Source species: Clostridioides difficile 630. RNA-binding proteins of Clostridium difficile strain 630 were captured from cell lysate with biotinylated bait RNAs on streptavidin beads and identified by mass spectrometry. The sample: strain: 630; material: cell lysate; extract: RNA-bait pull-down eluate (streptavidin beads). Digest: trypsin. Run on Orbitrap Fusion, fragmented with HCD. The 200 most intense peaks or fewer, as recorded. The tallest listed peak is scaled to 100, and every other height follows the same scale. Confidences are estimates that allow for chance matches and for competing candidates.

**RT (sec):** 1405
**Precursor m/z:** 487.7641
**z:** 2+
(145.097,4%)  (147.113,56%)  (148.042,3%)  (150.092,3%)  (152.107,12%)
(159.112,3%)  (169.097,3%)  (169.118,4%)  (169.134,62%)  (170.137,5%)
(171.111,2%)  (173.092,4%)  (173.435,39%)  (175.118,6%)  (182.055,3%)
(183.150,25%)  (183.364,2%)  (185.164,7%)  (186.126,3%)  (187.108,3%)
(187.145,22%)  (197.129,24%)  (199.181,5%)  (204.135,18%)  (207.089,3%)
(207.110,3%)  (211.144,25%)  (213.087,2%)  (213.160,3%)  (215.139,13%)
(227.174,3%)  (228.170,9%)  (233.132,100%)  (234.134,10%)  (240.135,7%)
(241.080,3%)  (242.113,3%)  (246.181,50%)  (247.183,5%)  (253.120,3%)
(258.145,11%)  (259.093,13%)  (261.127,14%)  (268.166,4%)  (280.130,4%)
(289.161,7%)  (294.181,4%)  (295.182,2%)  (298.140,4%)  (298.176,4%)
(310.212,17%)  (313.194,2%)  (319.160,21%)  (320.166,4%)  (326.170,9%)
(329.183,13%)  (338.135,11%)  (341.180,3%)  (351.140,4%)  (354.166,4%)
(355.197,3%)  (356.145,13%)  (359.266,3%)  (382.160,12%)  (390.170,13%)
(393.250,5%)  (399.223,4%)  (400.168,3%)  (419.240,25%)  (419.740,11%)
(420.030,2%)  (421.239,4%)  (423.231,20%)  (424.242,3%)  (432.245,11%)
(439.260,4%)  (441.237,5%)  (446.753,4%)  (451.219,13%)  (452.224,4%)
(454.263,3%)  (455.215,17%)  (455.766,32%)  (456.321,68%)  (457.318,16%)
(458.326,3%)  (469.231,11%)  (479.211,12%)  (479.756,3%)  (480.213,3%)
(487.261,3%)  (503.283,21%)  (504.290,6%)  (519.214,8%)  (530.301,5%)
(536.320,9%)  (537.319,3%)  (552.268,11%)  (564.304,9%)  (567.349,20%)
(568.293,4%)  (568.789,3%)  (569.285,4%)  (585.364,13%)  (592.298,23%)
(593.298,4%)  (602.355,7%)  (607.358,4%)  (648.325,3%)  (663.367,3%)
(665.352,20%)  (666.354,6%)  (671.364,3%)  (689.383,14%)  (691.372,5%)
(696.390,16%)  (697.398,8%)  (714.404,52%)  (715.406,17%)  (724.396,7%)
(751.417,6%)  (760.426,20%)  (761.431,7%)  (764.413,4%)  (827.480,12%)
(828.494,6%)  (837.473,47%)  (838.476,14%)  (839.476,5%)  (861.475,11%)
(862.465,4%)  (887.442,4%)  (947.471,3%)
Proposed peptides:
1. M[+15.9949]IEEPIVK	very strong
Mods: oxidation on M1
Chemical formula: C43H75N9O14S
Calculated monoisotopic mass: 973.5154 Da
Mass error: -1.8 ppm
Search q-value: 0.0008
Protein's organism: Clostridioides difficile
Fragment matches: 233.132: a2 | 456.321: y4 | 147.113: y1 | 714.404: y6 | 246.181: y2 | 455.766: precursor-CH4SO++ | 197.129: b2-CH4SO | 567.349: y5-H2O | 665.352: b6-CH4SO | 455.215: b4-CH4SO | 310.212: internal-PIV | 715.406: y6 isotope | 696.390: y6-H2O | 261.127: b2 | 390.170: b3 | 585.364: y5 | 356.145: internal-EEP | 827.480: y7 | 552.268: b5-CH4SO | 338.135: internal-EEP-H2O | 469.231: internal-IEEP | 234.134: a2 isotope | 326.170: b3-CH4SO | 228.170: y2-H2O | 697.398: y6-H2O isotope | 519.214: b4 | 666.354: b6-CH4SO isotope | 247.183: y2 isotope | 359.266: y3